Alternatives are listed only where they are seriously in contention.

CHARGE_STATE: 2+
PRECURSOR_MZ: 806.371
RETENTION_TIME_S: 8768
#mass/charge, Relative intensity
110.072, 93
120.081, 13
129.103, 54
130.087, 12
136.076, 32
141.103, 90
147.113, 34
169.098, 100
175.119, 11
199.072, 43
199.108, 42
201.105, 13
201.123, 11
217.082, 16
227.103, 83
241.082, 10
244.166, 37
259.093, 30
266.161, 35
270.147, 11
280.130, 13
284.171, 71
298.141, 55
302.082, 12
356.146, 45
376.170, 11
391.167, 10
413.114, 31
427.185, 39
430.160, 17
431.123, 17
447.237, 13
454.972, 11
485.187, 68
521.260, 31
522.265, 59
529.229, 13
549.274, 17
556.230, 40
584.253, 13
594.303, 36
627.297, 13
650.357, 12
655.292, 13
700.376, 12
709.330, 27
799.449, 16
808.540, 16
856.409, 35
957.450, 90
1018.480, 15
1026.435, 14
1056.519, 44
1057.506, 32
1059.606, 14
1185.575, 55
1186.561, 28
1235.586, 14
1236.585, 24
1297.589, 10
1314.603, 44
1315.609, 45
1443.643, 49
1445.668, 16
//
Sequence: APEEEVTFDFYHK [firm, 99%]
Modifications: none | Formula: C75H102N16O24 | Theoretical neutral mass: 1610.7253 Da | Organism: Homo sapiens | Precursor neutral mass: 1610.727 Da | Residues the ladder does not order: A1-P2
What each peak is: 110.072 = imm(H), 120.081 = imm(F), 129.103 = y1-H2O, 130.087 = y1-NH3, 136.076 = imm(Y), 141.103 = a2, 147.113 = y1, 169.098 = b2, 199.108 = int PE-CO, 201.123 = int VT, 227.103 = int PE, 241.082 = int EE-H2O, 259.093 = int EE, 266.161 = y2-H2O, 270.147 = a3, 280.130 = b3-H2O, 284.171 = y2, 298.141 = b3, 356.146 = int PEE, 427.185 = b4, 447.237 = y3, 485.187 = int PEEE, 556.230 = b5, 594.303 = y4, 627.297 = a6, 655.292 = b6, 709.330 = y5, 856.409 = y6, 957.450 = y7, 1056.519 = y8, 1185.575 = y9, 1297.589 = y10-NH3, 1314.603 = y10, 1315.609 = y10 isotope, 1443.643 = y11

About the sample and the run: Taxonomy: Homo sapiens. Recorded for this sample: strain: HEK293T; material: cells; method: Q Exactive, data-dependent MS/MS. Proteolysis was carried out with trypsin. The fragmentation method was HCD.